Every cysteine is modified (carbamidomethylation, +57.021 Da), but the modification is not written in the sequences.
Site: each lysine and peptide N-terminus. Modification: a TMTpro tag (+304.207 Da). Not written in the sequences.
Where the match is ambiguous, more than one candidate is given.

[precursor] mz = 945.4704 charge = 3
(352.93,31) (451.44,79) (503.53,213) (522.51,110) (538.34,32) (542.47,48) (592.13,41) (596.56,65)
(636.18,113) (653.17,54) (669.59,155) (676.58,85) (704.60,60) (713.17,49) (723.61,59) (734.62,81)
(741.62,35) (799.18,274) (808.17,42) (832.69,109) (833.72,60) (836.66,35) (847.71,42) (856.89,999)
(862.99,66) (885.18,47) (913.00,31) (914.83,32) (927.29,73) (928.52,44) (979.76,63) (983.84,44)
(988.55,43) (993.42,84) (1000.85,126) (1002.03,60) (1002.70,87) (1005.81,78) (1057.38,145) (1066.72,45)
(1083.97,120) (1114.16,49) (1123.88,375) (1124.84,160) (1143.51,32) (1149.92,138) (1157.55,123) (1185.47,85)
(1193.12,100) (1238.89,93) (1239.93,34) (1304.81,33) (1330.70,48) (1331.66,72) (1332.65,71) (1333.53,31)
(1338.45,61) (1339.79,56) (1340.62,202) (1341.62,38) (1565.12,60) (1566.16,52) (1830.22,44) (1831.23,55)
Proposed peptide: RQDWDGELYEN[Deamidated]GSFYFAK (prob. 98%)
Modified residues: deamidation on N11; Formula: C118[13C]14H186N26[15N]4O39; Error: +1.7 ppm; Bonds covered: 13 of 17; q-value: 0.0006; Precursor neutral mass: 2833.389 Da
Fragment assignments:
856.89 → b11++
1123.88 → y7 or y16++
799.18 → b10++
503.53 → b5++
669.59 → y3
1057.38 → y15-H2O++
1083.97 → b15++
522.51 → y2
832.69 → y4
1238.89 → y8
676.58 → a3
993.42 → b14-H2O++
734.62 → b9++
451.44 → y1
1005.81 → b5
596.56 → b7++
979.76 → y5
833.72 → y4 isotope
704.60 → b3
1831.23 → y13 isotope
653.17 → b8++
885.18 → b12++
1066.72 → y6
1830.22 → y13
847.71 → b11-H2O++
1239.93 → y8 isotope
1304.81 → b8
352.93 → b3++

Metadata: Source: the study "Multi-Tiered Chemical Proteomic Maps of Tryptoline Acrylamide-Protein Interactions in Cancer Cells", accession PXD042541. Organism(s): Homo sapiens. Sample details: strain: Ramos; material: cells. The peptides result from digestion with trypsin. The spectra were recorded with CID fragmentation. Fragment tolerance: 0.5 m/z.